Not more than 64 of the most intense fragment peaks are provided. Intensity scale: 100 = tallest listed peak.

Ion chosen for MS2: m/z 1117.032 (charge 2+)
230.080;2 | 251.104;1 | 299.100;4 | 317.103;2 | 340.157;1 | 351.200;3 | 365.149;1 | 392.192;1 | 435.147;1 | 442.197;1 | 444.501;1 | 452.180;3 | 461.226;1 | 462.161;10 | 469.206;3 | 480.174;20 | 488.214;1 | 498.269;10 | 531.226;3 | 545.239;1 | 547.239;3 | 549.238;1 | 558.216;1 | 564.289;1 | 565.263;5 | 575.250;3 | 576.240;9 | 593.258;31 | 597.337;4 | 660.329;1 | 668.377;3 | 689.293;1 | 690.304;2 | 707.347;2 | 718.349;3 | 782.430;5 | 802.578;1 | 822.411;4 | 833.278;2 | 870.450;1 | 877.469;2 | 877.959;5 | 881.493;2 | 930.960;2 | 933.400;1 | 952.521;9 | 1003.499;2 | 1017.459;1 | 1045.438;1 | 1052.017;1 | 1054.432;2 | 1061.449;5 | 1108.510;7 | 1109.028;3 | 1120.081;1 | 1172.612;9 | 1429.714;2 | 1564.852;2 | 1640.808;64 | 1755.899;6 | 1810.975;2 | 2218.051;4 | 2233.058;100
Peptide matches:
1) DNSYLPNQEGYAVNAVFGFK, probability 99%
Elemental formula: C102H145N25O32
Monoisotopic mass: 2232.0487 Da
Share of listed intensity explained: 82%
Bonds covered: 14 of 19
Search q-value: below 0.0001
Protein: SusC-like TonB-dependent receptor (Fjoh_4671, A5FAV4)
Organism: Flavobacterium johnsoniae
Observed mass: 2232.049 Da
Order taken from the database: D1-N2, Q8-E9, G10-Y11, G18-K20
Annotated peaks: 230.080 is b2, 251.104 is int(SY), 299.100 is b3-H2O, 317.103 is b3, 351.200 is y3, 365.149 is int(NSY), 452.180 is a4, 462.161 is b4-H2O, 469.206 is int(PNQE), 480.174 is b4, 498.269 is y4, 565.263 is a5, 575.250 is b5-H2O, 576.240 is b5-NH3, 593.258 is b5, 597.337 is y5, 668.377 is y6, 689.293 is int(PNQEGY), 690.304 is b6, 782.430 is y7, 881.493 is y8, 952.521 is y9, 1061.449 is b9, 1108.510 is precursor-NH3²⁺, 1172.612 is y11, 1429.714 is y13, 1640.808 is y15, 2233.058 is precursor

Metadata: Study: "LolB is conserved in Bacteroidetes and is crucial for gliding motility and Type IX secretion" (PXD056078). Sample: Flavobacterium johnsoniae. The digestion used trypsin. Acquisition was done on timsTOF Pro.